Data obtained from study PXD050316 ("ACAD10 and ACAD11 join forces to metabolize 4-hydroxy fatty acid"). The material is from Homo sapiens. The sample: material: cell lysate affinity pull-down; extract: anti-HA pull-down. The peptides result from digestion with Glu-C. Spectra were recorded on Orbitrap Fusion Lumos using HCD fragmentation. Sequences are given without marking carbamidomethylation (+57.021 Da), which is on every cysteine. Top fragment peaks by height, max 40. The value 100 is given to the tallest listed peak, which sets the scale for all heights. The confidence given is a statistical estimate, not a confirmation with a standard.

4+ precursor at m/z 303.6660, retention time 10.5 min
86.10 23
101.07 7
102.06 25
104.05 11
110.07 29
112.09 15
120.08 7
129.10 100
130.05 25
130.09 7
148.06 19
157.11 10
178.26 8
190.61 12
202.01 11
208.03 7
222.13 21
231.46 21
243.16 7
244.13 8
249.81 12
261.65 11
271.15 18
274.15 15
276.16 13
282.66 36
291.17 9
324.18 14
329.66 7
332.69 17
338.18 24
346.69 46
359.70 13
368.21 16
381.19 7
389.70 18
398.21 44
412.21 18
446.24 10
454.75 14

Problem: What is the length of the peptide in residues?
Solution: Residues: 9.

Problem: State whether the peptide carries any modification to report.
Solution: Nope.

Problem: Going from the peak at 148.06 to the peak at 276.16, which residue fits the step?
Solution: Subtraction gives 128.10, which matches the residue mass of lysine (K) (128.09).

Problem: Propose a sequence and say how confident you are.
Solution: RNHRQMIKE
Confidence in the match: 99%
Runners-up: none

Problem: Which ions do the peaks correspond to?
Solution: 346.69 is b5^2 | 282.66 is b4^2 | 110.07 is imm. H | 102.06 is imm. E | 130.05 is y1-H2O | 338.18 is b5-NH3^2 | 86.10 is imm. L/I | 231.46 is b5^3 | 148.06 is y1 | 412.21 is b6^2 | 271.15 is b2 | 112.09 is imm. R-NH3 | 274.15 is b4-NH3^2 | 276.16 is y2 | 104.05 is imm. M | 101.07 is imm. Q | 243.16 is a2

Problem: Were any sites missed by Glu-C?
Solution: No.

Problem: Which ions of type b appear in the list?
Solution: b2, b4, b5 and b6.